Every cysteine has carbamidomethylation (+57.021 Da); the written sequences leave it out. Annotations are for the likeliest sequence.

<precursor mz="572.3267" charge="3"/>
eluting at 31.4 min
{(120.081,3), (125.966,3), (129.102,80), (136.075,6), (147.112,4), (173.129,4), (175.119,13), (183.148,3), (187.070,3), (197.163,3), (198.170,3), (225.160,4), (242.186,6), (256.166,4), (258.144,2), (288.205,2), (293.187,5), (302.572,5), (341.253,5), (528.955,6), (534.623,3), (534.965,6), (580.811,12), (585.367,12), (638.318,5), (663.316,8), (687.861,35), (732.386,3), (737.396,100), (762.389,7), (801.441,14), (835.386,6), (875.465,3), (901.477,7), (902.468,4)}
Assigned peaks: {"y12(2+)": 737.396, "y11(2+)": 687.861, "y13(2+)": 801.441, "y1": 175.119, "y9(2+)": 580.811, "y5": 663.316, "y6": 762.389, "b2": 242.186, "y10(2+)": 638.318, "b3": 341.253, "b2-17": 225.160, "y7": 875.465, "y2": 288.205}
Shortlist:
- LKVVDREIVSQCIR (confidence 99%)
Explained intensity: 55%
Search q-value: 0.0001
Protein: Fatty acid synthase subunit alpha (ASPBRDRAFT_205359, A0A1L9UUG5)
Residues: 421-434
Protein's organism: Aspergillus brasiliensis
Measured neutral mass: 1713.958 Da

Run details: The biological source of the sample is Aspergillus brasiliensis CBS 101740. Recorded for this sample: strain: CBS 101740; material: conidia; treatment: untreated control; dose: 0 J/cm2. The digesting enzyme was trypsin. Tandem mass spectra were obtained on Q Exactive HF.